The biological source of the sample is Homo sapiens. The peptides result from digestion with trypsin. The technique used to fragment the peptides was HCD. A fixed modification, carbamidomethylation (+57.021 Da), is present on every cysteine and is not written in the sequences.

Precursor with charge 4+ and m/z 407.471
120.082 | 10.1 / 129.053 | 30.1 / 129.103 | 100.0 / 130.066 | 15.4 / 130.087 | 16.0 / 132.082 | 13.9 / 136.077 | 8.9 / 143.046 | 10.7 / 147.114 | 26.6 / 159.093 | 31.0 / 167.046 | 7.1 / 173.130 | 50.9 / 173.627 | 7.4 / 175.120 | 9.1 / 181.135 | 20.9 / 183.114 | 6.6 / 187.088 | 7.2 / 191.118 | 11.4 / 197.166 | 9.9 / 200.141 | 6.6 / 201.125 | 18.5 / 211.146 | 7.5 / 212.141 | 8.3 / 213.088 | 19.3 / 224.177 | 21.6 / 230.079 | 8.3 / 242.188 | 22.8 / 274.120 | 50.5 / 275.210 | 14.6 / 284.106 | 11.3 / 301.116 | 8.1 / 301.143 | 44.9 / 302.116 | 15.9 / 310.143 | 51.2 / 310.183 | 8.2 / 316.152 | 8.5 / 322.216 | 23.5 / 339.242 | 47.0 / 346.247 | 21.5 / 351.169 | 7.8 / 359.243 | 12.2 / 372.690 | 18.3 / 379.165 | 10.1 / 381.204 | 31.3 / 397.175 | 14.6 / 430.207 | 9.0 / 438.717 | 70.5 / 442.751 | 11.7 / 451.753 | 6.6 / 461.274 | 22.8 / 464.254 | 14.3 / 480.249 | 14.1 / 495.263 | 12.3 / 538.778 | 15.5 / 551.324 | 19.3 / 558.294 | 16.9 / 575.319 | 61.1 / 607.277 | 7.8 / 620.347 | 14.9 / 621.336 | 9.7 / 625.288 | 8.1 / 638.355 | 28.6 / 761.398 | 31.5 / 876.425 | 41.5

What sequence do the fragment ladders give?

Precursor m/z 407.471 at 4+ works out to 1625.855 Da neutral mass.

For the y series, read from the C-terminus and start from water plus a proton (19.018):
y1 147.114: +128.096 = K
y2 275.210: +128.096 = K
y3 346.247: +71.037 = A
y4 461.274: +115.027 = D
y5 575.319: +114.045 = N
y6 761.398: +186.079 = W
y7 876.425: +115.027 = D
Spacing between the final y ion and MH+: 750.44 = a stretch that the mass alone does not identify

b series, N-terminal residue first, counted from a proton (1.007):
b2 242.188: +241.181 = tentatively K + L/I, order unknown
b3 339.242: +97.054 = P
b5 551.324: +212.082 = tentatively D + P, order unknown
b6 638.355: +87.031 = S

Joining the ladders at b 638.355 and y 876.425: 113.09 = L/I

Together the steps give <241.181>P<212.082>SLDWNDAKK, with each open stretch written as its mass. L is written for L/I.

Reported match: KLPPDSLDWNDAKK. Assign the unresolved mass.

- KL: calculated 241.179, observed 241.181
- PD: calculated 212.080, observed 212.082
Total: 1625.841 Da calculated, 1625.855 Da from the precursor.

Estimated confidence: confident, 99%
Interpreted peaks:
y1-H2O+	129.103
y1-NH3+	130.087
y1+	147.114
W immonium	159.093
internal SL-CO	173.130
y3++	173.627
internal SL-H2O	183.114
internal AK	200.141
internal SL	201.125
internal LP	211.146
internal PD	213.088
b2-H2O+	224.177
internal ND	230.079
b2+	242.188
internal DW-CO	274.120
y2+	275.210
internal NDA	301.116
internal DW	302.116
internal PPD	310.143
internal DSL	316.152
b3-NH3+	322.216
b3+	339.242
y3+	346.247
y6-NH3++	372.690
y6++	381.204
internal PPDS	397.175
y7++	438.717
y4+	461.274
y8++	495.263
y9++	538.778
b5+	551.324
y5-NH3+	558.294
y5+	575.319
b6-H2O+	620.347
internal PPDSLD	625.288
b6+	638.355
y6+	761.398
y7+	876.425